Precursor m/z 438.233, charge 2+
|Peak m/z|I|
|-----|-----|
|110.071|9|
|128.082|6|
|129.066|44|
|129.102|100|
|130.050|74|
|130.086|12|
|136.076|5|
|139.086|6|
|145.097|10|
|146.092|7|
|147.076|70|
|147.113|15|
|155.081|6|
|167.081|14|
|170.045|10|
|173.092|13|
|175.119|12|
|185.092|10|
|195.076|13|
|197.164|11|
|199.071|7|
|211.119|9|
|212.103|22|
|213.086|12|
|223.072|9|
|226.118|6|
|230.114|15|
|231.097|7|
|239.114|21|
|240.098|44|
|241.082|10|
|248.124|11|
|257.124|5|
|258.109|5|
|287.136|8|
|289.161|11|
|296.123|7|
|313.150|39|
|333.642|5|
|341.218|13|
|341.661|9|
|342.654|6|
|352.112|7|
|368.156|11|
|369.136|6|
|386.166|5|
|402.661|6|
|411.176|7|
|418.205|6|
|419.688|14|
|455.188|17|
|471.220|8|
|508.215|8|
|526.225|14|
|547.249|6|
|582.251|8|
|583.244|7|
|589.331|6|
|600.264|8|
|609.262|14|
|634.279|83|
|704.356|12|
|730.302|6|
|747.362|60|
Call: KLSEENR
Match confidence: 99%
Alternatives: none close
Modifications: none
Elemental formula: C35H62N12O14
Calculated monoisotopic mass: 874.4508 Da
Share of listed intensity explained: 17%
Cleavages seen: 6 of 6
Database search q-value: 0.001
Protein: Vesicle-associated membrane protein-associated protein A (VAPA, Q0VCY1)
Location: 188-194
Organism: Bos taurus
Observed mass: 874.451 Da
Specificity: one end was not made by the enzyme
Order not shown by the fragments: none
Annotated peaks: 175.119: y1, 289.161: y2, 418.205: y3, 547.249: y4, 634.279: y5, 747.362: y6

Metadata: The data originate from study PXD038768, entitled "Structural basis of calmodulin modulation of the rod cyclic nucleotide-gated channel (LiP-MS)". The sample under study is from Bos taurus. Sample conditions: material: rod outer segment membranes. Digestion: trypsin. The mass spectrometer used was Orbitrap Exploris 480, with HCD as the fragmentation method.